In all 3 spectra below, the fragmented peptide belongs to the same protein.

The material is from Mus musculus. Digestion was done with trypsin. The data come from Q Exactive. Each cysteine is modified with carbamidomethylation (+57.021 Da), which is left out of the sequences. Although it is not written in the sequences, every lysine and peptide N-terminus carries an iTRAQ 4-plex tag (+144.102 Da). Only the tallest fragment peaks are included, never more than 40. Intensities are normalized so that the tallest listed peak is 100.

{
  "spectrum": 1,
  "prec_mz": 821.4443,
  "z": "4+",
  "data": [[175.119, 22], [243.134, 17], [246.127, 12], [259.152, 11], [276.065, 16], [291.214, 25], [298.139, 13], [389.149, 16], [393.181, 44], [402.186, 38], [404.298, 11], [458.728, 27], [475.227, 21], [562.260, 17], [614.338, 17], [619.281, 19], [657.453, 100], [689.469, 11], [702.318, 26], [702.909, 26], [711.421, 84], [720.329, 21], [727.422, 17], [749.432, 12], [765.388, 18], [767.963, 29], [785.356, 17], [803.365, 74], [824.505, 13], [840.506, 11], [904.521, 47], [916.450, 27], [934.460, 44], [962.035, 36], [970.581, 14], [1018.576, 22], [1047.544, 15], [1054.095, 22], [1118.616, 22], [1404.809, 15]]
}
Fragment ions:
175.12 y1
243.13 internal LE
276.07 internal DC
389.15 internal LDC
475.23 b4
562.26 b5
619.28 b6
657.45 y4
702.32 b7-H2O
702.91 y11-NH3^2+
711.42 y11^2+
720.33 b7
767.96 y12^2+
803.37 b8-H2O
824.51 y13^2+
904.52 y14^2+
916.45 b9-H2O
934.46 b9
962.04 y15^2+
970.58 y7
1018.58 y16^2+
1047.54 b10
1054.10 y17^2+
1118.62 y18^2+
1404.81 y11-NH3
Candidates, best first:
  DGSASGTTLLEALDCILPPTRPTDKPLR (confident)

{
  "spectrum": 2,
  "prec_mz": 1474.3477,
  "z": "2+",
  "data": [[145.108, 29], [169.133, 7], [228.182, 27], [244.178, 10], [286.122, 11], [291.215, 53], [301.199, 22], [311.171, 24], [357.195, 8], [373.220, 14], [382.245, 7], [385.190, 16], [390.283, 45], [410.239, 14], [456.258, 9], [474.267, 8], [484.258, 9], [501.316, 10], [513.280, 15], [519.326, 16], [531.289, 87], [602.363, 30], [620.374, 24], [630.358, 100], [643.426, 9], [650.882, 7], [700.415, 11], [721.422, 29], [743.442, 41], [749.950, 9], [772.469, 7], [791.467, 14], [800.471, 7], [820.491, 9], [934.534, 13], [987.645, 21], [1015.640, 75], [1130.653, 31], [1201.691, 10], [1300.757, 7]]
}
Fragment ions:
145.11 cleaved tag
244.18 b1
286.12 internal PGM
291.22 y1
311.17 internal PVN
373.22 b2
385.19 internal PGMV
390.28 y2
410.24 internal PVNV
456.26 b3-H2O
474.27 b3
484.26 internal PGMVV
501.32 y3-H2O
513.28 b4-H2O
519.33 y3
531.29 b4
602.36 y4-H2O
620.37 y4
630.36 b5
721.42 y5
743.44 b6
749.95 b12^2+
791.47 b13-H2O^2+
800.47 b13^2+
820.49 y6
934.53 y7
987.65 a7
1015.64 b7
1130.65 y9
1201.69 y10
1300.76 b10
Candidates, best first:
  VETGVLKPGMVVTFAPVNVTTEVK (confident)

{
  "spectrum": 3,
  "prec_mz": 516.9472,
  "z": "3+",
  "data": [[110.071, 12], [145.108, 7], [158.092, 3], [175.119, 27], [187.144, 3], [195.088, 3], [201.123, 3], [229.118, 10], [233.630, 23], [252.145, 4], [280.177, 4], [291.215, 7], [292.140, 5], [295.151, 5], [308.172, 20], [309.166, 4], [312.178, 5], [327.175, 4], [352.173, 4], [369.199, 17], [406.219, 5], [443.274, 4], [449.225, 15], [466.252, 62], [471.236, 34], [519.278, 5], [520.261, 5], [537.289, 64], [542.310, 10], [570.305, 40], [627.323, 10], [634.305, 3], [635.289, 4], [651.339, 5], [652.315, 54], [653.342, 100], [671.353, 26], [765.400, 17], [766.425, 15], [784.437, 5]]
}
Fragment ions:
110.07 immonium H
145.11 cleaved tag
158.09 y1-NH3
175.12 y1
195.09 internal GH
201.12 internal VT
229.12 internal ID
233.63 y4^2+
280.18 a1
292.14 internal PGH
295.15 y2-NH3
308.17 b1
312.18 y2
352.17 y3-NH3
369.20 y3
449.23 y4-NH3
466.25 y4
471.24 b2
520.26 y5-NH3
537.29 y5
542.31 a3
570.31 b3
634.31 y6-H2O
635.29 y6-NH3
652.32 y6
653.34 b4-H2O
671.35 b4
765.40 y7
766.43 b5-H2O
784.44 b5
Candidates, best first:
  YYVTIIDAPGHR (confident)

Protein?
Elongation factor 1-alpha 1 (Eef1a1, P10126).

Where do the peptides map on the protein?
YYVTIIDAPGHR (85-96), DGSASGTTLLEALDCILPPTRPTDKPLR (220-247), VETGVLKPGMVVTFAPVNVTTEVK (267-290).

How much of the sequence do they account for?
Of 462 residues, they cover 64 (14%).